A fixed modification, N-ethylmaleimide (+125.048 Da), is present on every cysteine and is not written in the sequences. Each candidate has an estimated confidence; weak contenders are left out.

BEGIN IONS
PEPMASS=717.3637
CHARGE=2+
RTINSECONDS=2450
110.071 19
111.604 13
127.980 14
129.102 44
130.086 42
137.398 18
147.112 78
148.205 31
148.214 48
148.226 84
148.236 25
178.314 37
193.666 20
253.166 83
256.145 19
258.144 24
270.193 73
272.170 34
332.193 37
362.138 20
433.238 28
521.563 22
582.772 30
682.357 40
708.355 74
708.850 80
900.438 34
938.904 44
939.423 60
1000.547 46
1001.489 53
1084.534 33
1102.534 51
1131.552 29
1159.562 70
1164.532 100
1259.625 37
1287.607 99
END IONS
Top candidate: LRPWESMTTGQK
Posterior probability: 0.99
PTMs: none; Calculated mass: 1432.7133 Da; Intensity explained: 67%; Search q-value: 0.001; Protein's organism: Rhodotorula toruloides; Precursor neutral mass: 1432.713 Da; Stretches of unproven order: L1-R2, P3-E5, S6-M7
Peaks accounted for:
  129.102 y1-H2O
  130.086 y1-NH3
  147.112 y1
  253.166 b2-NH3
  258.144 y2-NH3
  270.193 b2
  332.193 y3
  433.238 y4
  582.772 y10++
  682.357 b5
  708.355 precursor-H2O++
  708.850 precursor-NH3++
  900.438 b7
  1001.489 b8
  1084.534 b9-H2O
  1102.534 b9
  1131.552 a10
  1159.562 b10
  1164.532 y10
  1259.625 a11
  1287.607 b11

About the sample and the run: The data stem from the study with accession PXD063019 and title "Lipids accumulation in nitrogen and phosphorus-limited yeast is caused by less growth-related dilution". Species listed for the study: Yarrowia lipolytica and Rhodotorula toruloides. Experimental condition: strain: IFO0880; material: cells; method: label-free data-dependent acquisition, Orbitrap Fusion Lumos. Proteolysis: trypsin. Fragmentation mode: HCD.